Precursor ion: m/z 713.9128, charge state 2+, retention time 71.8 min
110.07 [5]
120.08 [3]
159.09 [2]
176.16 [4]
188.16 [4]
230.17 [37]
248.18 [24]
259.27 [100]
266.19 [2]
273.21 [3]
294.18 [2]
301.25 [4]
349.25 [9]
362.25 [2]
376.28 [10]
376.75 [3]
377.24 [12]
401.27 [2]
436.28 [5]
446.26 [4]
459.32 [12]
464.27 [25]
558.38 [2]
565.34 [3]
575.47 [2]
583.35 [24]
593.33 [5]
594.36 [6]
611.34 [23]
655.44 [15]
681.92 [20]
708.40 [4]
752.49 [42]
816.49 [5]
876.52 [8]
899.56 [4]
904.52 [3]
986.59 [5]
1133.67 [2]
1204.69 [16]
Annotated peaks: 120.08: imm(F), 230.17: whole tag, 294.18: internal PPV, 349.25: a1, 376.28: y1, 377.24: b1, 436.28: a2, 446.26: b2-H2O, 459.32: y2-CH4SO, 464.27: b2, 558.38: y3-CH4SO, 583.35: a3, 593.33: b3-H2O, 611.34: b3, 655.44: y4-CH4SO, 681.92: parent-CH4SO++, 708.40: b4, 752.49: y5-CH4SO, 816.49: y5, 876.52: a6, 899.56: y6-CH4SO, 904.52: b6, 986.59: y7-CH4SO
Call: [+229.1629]-FSFPPVM[+15.9949]K[+229.1629]
Probability correct: 0.99
Mods: a TMT 6/10/11-plex tag on the N-terminus, oxidation on M7 and a TMT 6/10/11-plex tag on K8 | Molecular formula: C63[13C]8H109N11[15N]2O15S | Theoretical neutral mass: 1425.8096 Da | Precursor error: +1.0 ppm | Share of listed intensity explained: 60% | Bond coverage: 6 of 7 | Precursor neutral mass: 1425.811 Da | Peptide ends: one end was not made by the enzyme

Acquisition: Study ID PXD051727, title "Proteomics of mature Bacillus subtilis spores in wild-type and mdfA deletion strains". The sample was sourced from Bacillus subtilis PY79. Sample conditions: strain: PY79; material: mature spores; extract: high pH reversed-phase peptide fraction; fraction: 8. Cleaved with trypsin. Instrument | Orbitrap Fusion.